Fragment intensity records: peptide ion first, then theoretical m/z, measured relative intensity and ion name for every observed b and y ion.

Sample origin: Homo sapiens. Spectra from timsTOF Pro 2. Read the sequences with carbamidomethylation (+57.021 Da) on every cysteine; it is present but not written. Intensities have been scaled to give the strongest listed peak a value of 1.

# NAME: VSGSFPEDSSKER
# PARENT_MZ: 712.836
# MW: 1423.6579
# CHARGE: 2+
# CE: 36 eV
mass	Intensity	ion
331.161	0.39	b4
432.257	0.45	y3
478.230	0.26	b5
519.289	0.23	y4
606.321	0.68	y5
721.348	0.40	y6
850.390	0.10	y7
947.443	1.00	y8
1094.511	0.68	y9
1181.543	0.11	y10
1325.597	0.50	y12
$$$$

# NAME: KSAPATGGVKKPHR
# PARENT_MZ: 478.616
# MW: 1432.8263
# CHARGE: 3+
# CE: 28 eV
mass	Intensity	ion
269.166	0.09	y4(2+)
287.171	0.13	b3
312.178	0.22	y2
333.214	0.12	y5(2+)
384.224	0.05	b4
409.231	0.84	y3
411.259	0.15	y7(2+)
439.770	0.31	y8(2+)
455.261	0.25	b5
490.293	0.39	y9(2+)
513.309	0.07	b11(2+)
525.812	0.24	y10(2+)
537.326	0.50	y4
556.309	0.07	b6
574.338	1.00	y11(2+)
609.857	0.26	y12(2+)
630.365	0.09	b13(2+)
653.373	0.27	y13(2+)
665.421	0.35	y5
670.352	0.25	b8
764.489	0.18	y6
769.420	0.12	b9
821.510	0.17	y7
878.532	0.24	y8
897.515	0.05	b10
979.580	0.22	y9
1025.610	0.06	b11
1050.617	0.15	y10
1147.669	0.28	y11
$$$$

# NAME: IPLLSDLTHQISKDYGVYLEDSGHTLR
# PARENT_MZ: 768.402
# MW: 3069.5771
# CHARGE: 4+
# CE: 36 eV
mass	Intensity	ion
288.203	0.09	y2
292.169	0.24	y5(2+)
324.228	0.50	b3
389.251	0.21	y3
393.199	0.61	y7(2+)
437.312	0.21	b4
457.720	0.79	y8(2+)
495.785	0.50	b9(2+)
514.262	0.33	y9(2+)
526.310	0.62	y4
559.814	0.28	b10(2+)
583.331	0.09	y5
595.794	0.76	y10(2+)
616.356	0.39	b11(2+)
639.371	0.26	b6
645.328	0.91	y11(2+)
670.363	0.10	y6
752.455	0.43	b7
781.433	0.10	b14(2+)
785.390	0.55	y7
891.475	0.41	b16(2+)
914.433	0.09	y8
920.447	0.52	y16(2+)
976.989	0.12	y17(2+)
1022.541	0.61	b18(2+)
1027.517	0.52	y9
1041.019	0.19	y18(2+)
1118.620	0.20	b10
1160.072	0.21	y20(2+)
1190.580	1.00	y10
1231.704	0.11	b11
1289.648	0.20	y11
1346.670	0.09	y12
1509.733	0.39	y13
$$$$